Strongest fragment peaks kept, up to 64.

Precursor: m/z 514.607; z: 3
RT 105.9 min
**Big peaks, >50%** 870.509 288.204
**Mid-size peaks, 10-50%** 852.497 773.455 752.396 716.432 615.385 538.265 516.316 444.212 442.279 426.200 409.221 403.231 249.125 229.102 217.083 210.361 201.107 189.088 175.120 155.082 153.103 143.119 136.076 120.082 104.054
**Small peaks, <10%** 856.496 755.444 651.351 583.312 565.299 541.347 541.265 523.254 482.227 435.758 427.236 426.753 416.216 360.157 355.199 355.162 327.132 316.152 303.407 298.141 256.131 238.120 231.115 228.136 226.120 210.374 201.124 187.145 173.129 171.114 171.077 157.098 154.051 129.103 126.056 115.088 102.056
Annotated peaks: y2 288.204, y8 870.509, b2 217.083, y8-H2O 852.497, a2 189.088, y7 773.455, y4 516.316, internal-PM-CO 201.107, y5 615.385, y1 175.120, y6 716.432, internal-PM 229.102, imm(M) 104.054, b5 444.212, internal-PG 155.082, b5-H2O 426.200, y3 403.231, b6 541.265, internal-PGT 256.131, internal-GAP 226.120, internal-VG-CO 129.103, y8(2+) 435.758, internal-PGTVID 583.312, y8-H2O(2+) 426.753, internal-PGT-H2O 238.120, internal-VG 157.098, b4-H2O 355.162, a5 416.216, b3 316.152, internal-TV-CO 173.129, y7-H2O 755.444, internal-VGA 228.136, internal-TV 201.124, internal-PGTV 355.199, b6-H2O 523.254, b3-H2O 298.141, imm(E) 102.056
Rank 1: SEVGAPMPGTVIDIR
Certainty: very strong, 99%
Mods: none; Calculated monoisotopic mass: 1540.7919 Da; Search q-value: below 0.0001; Precursor neutral mass: 1540.799 Da; Residues the ladder does not order: S1-E2, G4-A5
Further peaks fit a co-eluting peptide: EFTLEFSR, 2+, precursor 514.76. Ions: y3 409.221, y4 538.265, y5 651.351, y6 752.396

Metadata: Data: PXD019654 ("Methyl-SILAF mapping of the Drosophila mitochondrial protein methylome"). The sample derives from Drosophila melanogaster. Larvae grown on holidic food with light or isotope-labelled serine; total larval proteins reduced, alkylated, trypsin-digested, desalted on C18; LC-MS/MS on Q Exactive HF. Proteolysis: trypsin. Ion dissociation was performed by HCD.